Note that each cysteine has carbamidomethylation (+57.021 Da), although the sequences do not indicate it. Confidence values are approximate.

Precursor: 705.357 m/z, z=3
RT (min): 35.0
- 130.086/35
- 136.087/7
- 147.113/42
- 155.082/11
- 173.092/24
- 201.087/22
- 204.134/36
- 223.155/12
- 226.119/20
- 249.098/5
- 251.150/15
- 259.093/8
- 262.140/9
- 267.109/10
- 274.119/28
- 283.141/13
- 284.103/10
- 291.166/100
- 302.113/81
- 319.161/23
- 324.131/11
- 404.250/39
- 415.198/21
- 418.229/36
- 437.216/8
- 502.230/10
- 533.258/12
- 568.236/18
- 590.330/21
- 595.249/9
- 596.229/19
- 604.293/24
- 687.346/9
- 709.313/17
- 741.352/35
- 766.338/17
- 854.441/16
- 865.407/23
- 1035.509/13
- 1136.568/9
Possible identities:
1. AEEEHLGVLGPQLHADVGDK	0.99
Bond coverage: 15 of 19 | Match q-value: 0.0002 | From protein: Ceruloplasmin (CP, F6PQ46) | Organism: Equus caballus | Order not shown by the fragments: A1-E2, E3-H5, P11-Q12
Ion assignments:
y1: 147.113
y2: 262.140
y3: 319.161
y4: 418.229
y5: 533.258
y6: 604.293
y7: 741.352
y8: 854.441
y11: 1136.568
b2: 201.087
b5: 596.229
b6: 709.313
b7: 766.338
b8: 865.407
b10: 1035.509
y1-NH3: 130.086
a2: 173.092
a5: 568.236
internal GP: 155.082
internal HL-CO: 223.155
internal PQ: 226.119
internal EH-H2O: 249.098
internal HL: 251.150
internal EE: 259.093
internal EH: 267.109
internal GPQ: 283.141
internal HAD: 324.131
internal EHLG: 437.216

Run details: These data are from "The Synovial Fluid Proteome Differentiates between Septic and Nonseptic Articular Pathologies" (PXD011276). The origin of the sample is Equus caballus. The sample: material: synovial fluid; health: osteoarthritis; extract: ProteoMiner low-abundance protein enrichment, on-bead tryptic digest. For digestion, trypsin was used. Mass spectrometer: Q Exactive.